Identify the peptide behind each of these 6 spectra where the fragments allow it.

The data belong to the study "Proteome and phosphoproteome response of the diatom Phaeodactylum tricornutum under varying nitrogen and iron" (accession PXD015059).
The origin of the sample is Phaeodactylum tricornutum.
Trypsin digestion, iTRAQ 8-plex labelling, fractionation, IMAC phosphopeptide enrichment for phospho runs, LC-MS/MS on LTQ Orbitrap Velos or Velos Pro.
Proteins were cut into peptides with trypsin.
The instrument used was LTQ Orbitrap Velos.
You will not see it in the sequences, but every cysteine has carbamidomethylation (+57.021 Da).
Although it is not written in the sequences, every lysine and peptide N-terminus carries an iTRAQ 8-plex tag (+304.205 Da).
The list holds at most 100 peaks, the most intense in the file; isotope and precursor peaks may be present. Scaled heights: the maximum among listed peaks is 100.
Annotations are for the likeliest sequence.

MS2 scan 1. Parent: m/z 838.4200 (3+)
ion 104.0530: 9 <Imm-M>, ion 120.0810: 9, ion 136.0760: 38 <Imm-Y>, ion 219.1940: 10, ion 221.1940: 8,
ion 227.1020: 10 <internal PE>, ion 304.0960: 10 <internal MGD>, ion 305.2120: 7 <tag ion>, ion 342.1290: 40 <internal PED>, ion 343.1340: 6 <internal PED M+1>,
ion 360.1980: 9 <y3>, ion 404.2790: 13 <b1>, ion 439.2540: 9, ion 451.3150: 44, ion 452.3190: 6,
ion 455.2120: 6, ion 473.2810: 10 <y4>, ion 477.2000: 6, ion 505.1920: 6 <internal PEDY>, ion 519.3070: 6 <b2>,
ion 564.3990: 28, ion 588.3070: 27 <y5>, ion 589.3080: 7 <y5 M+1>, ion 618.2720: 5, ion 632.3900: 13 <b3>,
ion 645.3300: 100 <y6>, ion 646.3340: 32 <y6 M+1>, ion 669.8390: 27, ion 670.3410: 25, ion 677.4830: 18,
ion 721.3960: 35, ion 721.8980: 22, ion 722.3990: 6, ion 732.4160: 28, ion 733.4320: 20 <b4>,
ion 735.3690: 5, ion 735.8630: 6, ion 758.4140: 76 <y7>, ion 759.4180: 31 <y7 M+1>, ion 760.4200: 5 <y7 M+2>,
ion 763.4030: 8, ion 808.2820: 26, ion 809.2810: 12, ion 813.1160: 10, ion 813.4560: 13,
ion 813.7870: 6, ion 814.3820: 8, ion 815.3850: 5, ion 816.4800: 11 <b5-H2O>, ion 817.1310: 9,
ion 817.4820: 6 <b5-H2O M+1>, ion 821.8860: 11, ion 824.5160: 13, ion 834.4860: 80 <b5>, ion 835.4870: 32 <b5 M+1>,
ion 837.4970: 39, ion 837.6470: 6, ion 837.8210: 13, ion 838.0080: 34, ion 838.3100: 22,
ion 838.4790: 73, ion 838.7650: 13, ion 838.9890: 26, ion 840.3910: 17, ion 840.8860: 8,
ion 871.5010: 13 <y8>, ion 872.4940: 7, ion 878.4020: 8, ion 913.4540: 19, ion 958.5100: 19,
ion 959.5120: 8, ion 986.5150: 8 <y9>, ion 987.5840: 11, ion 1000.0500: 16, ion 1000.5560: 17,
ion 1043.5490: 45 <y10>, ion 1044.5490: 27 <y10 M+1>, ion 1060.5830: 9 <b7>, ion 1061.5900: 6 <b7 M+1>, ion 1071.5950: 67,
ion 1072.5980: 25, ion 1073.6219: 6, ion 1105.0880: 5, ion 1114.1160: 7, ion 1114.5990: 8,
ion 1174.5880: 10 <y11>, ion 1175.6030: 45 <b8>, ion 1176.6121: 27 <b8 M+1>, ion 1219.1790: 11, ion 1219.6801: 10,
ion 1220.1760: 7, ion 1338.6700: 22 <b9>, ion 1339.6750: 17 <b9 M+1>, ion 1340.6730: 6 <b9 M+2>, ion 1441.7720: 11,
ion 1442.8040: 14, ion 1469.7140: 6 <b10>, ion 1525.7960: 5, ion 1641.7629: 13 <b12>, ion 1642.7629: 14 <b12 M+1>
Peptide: VDITTPEDYMGDILGDINAR picked at isotope +1
Confidence: 0.99
Modified residues: only the fixed ones
Formula: C101[13C]7H174N27[15N]O38S
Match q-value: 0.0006
Measured neutral mass: 2512.238 Da (M+1 peak)

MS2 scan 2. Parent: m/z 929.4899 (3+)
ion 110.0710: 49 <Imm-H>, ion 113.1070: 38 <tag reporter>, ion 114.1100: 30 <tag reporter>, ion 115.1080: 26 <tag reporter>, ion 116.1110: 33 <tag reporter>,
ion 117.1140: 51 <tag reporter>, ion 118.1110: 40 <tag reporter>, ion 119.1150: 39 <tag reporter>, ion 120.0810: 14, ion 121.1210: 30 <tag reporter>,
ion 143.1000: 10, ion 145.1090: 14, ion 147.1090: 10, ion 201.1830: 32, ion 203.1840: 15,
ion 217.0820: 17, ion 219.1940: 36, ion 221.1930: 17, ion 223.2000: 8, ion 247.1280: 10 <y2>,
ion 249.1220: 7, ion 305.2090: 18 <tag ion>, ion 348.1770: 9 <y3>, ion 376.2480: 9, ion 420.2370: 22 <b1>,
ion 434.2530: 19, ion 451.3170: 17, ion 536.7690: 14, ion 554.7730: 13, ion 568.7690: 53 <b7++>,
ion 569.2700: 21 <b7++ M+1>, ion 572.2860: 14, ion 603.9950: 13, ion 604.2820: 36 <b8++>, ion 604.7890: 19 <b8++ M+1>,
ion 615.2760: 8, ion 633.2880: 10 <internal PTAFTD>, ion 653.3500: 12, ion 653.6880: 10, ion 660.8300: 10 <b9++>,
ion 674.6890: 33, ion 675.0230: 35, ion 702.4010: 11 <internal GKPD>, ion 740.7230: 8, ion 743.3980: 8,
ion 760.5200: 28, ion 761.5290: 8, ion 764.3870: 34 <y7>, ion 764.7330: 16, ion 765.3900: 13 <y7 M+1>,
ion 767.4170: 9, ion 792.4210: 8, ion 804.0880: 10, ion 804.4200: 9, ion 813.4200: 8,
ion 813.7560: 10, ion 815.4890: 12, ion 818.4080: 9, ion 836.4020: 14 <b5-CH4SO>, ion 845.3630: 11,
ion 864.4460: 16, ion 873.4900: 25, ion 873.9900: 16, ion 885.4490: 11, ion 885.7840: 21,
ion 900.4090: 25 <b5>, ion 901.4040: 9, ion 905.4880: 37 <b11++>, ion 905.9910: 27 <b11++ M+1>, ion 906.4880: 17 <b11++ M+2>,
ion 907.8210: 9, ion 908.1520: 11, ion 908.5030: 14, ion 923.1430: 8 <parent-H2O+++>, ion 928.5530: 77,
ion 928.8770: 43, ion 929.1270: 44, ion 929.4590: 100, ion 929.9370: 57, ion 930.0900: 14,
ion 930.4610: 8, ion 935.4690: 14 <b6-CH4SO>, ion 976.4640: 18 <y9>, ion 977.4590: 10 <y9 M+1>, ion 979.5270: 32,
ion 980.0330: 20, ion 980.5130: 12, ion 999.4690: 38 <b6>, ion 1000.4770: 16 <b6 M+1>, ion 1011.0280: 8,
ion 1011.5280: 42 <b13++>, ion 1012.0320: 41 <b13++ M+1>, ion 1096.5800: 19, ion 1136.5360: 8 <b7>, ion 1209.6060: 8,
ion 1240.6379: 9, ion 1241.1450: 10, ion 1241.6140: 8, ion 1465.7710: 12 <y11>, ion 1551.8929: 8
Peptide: DM(ox)GFEVHAIGKPDPTAFTDL picked at isotope +1
Confidence: 0.99
Modified residues: oxidation on M2
Formula: C111[13C]14H193N29[15N]2O38S
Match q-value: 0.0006
Measured neutral mass: 2785.448 Da (M+1 peak)

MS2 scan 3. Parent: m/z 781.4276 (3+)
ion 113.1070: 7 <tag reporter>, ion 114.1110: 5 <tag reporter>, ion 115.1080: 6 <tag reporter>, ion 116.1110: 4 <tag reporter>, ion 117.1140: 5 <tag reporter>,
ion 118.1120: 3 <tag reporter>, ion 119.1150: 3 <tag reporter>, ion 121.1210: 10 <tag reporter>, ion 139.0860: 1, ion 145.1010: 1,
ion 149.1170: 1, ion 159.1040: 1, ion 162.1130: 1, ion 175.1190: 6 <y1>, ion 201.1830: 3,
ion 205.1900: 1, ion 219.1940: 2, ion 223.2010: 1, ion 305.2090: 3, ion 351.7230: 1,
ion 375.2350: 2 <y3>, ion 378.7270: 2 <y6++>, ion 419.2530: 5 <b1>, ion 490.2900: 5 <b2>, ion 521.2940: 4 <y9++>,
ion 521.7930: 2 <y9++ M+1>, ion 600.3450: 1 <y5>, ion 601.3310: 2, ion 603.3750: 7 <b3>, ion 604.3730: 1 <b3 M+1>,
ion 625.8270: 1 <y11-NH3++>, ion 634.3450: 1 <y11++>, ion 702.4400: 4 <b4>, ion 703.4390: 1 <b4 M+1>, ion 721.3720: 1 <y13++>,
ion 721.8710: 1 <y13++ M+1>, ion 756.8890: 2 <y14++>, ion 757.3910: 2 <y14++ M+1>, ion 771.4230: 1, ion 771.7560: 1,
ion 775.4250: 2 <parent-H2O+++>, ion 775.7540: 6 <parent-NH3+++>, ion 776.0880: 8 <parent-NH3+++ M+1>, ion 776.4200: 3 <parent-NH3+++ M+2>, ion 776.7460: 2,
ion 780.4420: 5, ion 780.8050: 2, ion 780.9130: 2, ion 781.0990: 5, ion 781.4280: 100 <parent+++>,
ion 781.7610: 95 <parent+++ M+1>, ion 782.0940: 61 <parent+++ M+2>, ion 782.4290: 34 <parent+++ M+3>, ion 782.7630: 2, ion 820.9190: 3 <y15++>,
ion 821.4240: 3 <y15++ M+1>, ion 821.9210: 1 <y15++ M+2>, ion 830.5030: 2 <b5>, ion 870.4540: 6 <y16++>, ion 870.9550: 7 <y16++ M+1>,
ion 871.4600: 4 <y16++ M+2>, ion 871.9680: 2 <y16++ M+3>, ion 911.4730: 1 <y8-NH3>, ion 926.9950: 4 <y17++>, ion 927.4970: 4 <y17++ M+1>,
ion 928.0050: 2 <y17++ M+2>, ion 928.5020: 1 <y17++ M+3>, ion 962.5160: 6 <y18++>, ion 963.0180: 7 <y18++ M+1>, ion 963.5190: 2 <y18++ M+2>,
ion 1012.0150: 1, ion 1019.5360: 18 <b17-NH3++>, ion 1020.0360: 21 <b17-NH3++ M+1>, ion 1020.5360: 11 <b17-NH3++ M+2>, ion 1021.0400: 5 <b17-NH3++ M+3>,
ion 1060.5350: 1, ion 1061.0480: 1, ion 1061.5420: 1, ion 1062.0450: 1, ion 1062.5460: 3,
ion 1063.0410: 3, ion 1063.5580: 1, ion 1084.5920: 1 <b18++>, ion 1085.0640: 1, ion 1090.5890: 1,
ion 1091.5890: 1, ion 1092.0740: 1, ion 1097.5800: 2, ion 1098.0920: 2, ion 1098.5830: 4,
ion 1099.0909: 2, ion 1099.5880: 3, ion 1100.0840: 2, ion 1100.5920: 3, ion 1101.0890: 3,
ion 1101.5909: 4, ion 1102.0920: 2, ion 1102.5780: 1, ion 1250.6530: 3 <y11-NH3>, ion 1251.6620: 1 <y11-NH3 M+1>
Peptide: NAIVQASSPELGN(deam)RPQSIR
Confidence: 0.80
Other contenders: NAIVQASSPELGNRPQ(deam)SIR 0.20
The fragments leave the site open.
Measured neutral mass: 2341.261 Da

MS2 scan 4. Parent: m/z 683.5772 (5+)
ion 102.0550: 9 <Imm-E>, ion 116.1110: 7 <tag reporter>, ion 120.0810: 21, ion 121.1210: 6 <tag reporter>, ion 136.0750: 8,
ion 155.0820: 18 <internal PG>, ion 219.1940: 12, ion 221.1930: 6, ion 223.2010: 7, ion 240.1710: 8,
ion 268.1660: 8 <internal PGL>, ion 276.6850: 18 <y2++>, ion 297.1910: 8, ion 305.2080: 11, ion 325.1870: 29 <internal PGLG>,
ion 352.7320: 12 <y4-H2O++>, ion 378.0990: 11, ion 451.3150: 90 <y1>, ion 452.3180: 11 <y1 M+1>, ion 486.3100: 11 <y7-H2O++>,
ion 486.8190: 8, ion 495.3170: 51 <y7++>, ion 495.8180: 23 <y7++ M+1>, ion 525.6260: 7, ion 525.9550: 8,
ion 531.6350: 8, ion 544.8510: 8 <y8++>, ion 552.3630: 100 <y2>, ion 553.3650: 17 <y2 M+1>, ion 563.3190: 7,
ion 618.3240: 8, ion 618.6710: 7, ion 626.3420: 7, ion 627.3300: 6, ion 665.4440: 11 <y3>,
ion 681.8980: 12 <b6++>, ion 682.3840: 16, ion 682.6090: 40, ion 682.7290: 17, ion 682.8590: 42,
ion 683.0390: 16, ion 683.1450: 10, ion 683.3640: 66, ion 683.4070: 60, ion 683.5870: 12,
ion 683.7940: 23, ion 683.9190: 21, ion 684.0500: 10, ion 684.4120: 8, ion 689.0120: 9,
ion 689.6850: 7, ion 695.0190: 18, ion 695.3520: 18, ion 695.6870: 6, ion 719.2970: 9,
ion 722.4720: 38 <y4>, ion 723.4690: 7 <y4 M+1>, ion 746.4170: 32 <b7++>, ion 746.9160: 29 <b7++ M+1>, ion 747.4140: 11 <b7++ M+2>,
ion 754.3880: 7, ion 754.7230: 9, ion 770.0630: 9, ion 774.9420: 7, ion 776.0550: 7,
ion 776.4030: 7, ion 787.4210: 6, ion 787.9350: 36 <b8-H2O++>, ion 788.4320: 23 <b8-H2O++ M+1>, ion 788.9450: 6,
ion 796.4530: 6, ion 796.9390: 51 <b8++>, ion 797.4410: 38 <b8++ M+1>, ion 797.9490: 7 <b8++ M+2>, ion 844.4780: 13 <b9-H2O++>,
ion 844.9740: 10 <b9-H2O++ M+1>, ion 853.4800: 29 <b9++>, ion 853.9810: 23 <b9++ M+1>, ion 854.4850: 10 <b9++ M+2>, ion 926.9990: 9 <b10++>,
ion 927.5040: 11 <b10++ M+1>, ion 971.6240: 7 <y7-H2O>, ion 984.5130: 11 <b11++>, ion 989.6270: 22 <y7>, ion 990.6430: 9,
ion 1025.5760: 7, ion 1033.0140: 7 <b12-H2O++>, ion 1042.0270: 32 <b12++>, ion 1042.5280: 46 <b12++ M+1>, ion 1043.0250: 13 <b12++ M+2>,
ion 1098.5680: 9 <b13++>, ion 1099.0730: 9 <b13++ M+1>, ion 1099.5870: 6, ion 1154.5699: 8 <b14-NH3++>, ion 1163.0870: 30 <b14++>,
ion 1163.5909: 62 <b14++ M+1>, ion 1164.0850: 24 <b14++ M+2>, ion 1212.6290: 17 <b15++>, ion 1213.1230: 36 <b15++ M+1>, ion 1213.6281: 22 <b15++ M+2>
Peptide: KETFTFETLM(ox)DDLEVPGLGLTK picked at isotope +1
Confidence: 0.99
Modified residues: oxidation on M10
Formula: C133[13C]21H250N33[15N]3O47S
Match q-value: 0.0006
Measured neutral mass: 3412.850 Da (M+1 peak)

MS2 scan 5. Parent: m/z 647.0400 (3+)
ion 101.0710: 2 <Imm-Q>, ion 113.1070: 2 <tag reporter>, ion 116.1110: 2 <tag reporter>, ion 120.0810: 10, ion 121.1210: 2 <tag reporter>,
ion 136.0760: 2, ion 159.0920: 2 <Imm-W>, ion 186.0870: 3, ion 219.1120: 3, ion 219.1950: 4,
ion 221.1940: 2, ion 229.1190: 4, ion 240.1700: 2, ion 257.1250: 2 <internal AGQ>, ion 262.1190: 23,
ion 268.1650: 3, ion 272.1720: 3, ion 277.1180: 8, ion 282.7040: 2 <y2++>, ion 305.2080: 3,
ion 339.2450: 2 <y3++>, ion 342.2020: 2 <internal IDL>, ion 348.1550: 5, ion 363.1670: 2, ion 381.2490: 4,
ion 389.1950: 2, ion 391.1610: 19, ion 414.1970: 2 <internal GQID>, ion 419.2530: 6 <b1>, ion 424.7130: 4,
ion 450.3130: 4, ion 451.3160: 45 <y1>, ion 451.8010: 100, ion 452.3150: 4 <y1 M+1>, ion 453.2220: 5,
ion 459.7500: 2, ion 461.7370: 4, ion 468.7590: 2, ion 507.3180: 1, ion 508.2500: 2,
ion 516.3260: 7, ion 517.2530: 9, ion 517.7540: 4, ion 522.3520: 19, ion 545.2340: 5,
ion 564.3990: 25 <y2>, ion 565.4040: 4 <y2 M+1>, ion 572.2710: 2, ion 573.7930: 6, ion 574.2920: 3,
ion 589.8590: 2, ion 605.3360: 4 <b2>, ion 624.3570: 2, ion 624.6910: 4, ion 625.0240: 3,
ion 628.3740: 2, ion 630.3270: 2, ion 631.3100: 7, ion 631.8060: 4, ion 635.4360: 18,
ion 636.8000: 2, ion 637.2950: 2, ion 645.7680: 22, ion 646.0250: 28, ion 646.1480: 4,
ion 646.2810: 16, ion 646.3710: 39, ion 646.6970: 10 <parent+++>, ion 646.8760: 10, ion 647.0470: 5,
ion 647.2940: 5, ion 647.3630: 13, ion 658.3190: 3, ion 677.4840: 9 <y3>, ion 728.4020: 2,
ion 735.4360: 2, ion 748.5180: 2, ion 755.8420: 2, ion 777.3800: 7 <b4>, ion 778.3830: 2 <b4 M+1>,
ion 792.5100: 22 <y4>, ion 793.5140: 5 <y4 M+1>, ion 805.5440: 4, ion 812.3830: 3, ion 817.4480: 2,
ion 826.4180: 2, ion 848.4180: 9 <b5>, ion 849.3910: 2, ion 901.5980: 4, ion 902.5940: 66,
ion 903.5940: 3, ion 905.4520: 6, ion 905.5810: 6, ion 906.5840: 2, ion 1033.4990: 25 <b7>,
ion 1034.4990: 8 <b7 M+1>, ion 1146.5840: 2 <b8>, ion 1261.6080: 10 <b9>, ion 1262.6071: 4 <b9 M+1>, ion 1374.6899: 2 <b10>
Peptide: NWGDAGQIDLLK picked at isotope +1
Confidence: 0.99
Modified residues: only the fixed ones
Formula: C73[13C]14H140N22[15N]2O25
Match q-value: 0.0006
Measured neutral mass: 1938.098 Da (M+1 peak)

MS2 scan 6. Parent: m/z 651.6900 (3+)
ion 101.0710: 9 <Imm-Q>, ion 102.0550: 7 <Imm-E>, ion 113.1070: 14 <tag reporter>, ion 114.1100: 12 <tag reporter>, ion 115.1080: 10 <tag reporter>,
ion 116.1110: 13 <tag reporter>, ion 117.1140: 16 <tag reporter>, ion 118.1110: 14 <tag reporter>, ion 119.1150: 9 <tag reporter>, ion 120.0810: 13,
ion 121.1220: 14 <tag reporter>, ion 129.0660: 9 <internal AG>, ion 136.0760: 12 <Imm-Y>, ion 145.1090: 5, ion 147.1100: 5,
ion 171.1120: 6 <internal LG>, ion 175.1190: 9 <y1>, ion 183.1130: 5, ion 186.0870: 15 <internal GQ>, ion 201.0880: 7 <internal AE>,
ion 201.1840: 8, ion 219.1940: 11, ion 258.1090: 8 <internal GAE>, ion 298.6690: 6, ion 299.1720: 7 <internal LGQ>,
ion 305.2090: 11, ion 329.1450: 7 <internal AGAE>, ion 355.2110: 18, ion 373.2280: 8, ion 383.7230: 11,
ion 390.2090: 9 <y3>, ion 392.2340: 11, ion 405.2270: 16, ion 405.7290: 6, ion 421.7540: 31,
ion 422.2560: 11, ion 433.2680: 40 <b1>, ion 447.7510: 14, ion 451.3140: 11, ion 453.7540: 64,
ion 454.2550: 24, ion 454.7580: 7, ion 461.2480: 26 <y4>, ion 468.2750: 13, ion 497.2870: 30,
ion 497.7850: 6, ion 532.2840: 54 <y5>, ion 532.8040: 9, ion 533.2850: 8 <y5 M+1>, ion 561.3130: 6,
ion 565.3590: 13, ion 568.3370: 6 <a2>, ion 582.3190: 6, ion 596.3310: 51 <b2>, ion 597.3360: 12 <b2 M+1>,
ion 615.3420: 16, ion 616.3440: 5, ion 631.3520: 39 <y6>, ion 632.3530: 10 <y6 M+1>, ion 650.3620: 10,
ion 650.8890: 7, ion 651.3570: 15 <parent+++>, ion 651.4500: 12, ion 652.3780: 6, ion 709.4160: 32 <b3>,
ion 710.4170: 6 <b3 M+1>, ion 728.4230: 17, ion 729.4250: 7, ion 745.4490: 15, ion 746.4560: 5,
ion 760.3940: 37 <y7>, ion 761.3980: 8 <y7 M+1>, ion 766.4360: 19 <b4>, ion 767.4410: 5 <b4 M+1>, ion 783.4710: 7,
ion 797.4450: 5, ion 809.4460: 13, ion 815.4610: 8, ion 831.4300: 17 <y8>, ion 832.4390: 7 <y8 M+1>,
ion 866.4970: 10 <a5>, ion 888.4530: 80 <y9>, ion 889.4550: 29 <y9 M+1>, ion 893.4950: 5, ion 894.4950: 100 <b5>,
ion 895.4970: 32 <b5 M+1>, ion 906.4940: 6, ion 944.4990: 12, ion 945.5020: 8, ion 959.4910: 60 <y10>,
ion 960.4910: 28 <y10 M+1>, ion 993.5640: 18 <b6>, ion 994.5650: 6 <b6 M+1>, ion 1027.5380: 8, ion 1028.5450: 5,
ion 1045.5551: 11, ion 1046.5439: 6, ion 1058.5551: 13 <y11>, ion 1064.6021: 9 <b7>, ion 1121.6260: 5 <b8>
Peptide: QYLGQVAGAEVAANTR picked at isotope +1
Confidence: 0.99
Modified residues: only the fixed ones
Formula: C77[13C]7H138N25[15N]O27
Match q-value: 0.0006
Measured neutral mass: 1952.048 Da (M+1 peak)